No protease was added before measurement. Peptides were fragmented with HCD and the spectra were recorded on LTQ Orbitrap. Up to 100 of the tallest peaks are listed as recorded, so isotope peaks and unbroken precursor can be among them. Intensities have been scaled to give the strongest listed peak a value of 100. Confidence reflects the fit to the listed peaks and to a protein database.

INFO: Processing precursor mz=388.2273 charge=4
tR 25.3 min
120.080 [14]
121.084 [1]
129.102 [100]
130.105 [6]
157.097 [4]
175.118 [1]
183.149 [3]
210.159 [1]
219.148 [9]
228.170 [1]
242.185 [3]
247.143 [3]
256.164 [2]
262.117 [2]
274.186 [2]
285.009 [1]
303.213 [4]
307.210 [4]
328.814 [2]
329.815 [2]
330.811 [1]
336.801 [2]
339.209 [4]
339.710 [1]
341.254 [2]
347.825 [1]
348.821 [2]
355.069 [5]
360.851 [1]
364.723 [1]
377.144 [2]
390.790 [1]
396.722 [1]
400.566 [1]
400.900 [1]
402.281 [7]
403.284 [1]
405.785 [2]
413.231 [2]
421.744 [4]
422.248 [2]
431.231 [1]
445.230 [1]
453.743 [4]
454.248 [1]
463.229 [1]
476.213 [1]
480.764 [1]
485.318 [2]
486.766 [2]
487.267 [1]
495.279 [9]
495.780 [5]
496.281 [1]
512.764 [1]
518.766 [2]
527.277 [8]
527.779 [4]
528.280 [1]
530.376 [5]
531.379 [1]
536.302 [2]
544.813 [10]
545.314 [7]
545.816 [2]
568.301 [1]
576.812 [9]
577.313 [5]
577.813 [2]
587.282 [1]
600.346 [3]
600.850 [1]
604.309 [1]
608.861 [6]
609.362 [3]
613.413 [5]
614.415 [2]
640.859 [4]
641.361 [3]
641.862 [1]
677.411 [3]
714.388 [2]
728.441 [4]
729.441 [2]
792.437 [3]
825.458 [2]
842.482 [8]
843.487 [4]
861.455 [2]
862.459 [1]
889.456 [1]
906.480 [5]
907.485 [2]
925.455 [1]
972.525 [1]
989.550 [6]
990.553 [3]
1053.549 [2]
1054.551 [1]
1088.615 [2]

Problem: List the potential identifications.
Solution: GVIKVFNDM(+15.99)KVRK (0.99)

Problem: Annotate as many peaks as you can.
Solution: 120.08 -> immonium F; 121.08 -> immonium F iso1; 129.10 -> a2; 130.11 -> a2 iso1; 157.10 -> b2; 219.15 -> internal VF-CO; 228.17 -> internal KV; 242.19 -> a3; 247.14 -> internal VF; 262.12 -> internal FN; 303.21 -> y2; 307.21 -> y5-CH4SO++; 339.21 -> y5++; 339.71 -> y5++ iso1; 341.25 -> internal VIK; 364.72 -> y6-CH4SO++; 377.14 -> internal FND; 396.72 -> y6++; 402.28 -> y3; 403.28 -> y3 iso1; 421.74 -> y7-CH4SO++; 422.25 -> y7-CH4SO++ iso1; 445.23 -> y7-NH3++; 453.74 -> y7++; 454.25 -> y7++ iso1; 476.21 -> internal VFND; 495.28 -> y8-CH4SO++; 495.78 -> y8-CH4SO++ iso1; 496.28 -> y8-CH4SO++ iso2; 518.77 -> y8-NH3++; 527.28 -> y8++; 527.78 -> y8++ iso1; 528.28 -> y8++ iso2; 530.38 -> y4; 531.38 -> y4 iso1; 544.81 -> y9-CH4SO++; 545.31 -> y9-CH4SO++ iso1; 545.82 -> y9-CH4SO++ iso2; 568.30 -> y9-NH3++; 576.81 -> y9++; 577.31 -> y9++ iso1; 577.81 -> y9++ iso2; 608.86 -> y10-CH4SO++; 609.36 -> y10-CH4SO++ iso1; 613.41 -> y5-CH4SO; 614.42 -> y5-CH4SO iso1; 640.86 -> y10++; 641.36 -> y10++ iso1; 641.86 -> y10++ iso2; 677.41 -> y5; 728.44 -> y6-CH4SO; 729.44 -> y6-CH4SO iso1; 792.44 -> y6; 842.48 -> y7-CH4SO; 843.49 -> y7-CH4SO iso1; 889.46 -> y7-NH3; 906.48 -> y7; 907.49 -> y7 iso1; 989.55 -> y8-CH4SO; 990.55 -> y8-CH4SO iso1; 1053.55 -> y8; 1054.55 -> y8 iso1; 1088.62 -> y9-CH4SO